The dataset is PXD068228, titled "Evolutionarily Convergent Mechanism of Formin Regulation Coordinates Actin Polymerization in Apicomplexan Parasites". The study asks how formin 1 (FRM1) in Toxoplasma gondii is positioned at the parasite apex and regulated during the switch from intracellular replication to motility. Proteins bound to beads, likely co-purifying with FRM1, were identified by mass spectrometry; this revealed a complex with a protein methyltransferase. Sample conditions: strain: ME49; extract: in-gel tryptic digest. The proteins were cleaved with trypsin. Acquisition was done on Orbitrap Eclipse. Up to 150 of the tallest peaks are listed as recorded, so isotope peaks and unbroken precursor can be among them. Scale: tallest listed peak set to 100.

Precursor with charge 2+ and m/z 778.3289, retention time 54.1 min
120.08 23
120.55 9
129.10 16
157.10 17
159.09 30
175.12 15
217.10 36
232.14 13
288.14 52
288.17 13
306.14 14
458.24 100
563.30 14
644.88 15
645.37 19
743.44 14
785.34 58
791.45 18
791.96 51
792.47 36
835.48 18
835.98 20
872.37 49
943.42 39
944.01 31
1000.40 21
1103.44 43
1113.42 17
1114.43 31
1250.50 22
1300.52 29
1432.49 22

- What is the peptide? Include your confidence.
  * FSAFC(cam)ASPDDPEGR, secure

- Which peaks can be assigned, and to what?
  175.12	y1 +R
232.14	y2 +G
458.24	y4 +PE
785.34	y7 +PDD
872.37	y8 +S
943.42	y9 +A
1103.44	y10 +C(cam)
1250.50	y11 +F
306.14	b3 +FSA
217.10	b2-H2O
288.14	b3-H2O
120.08	Imm-F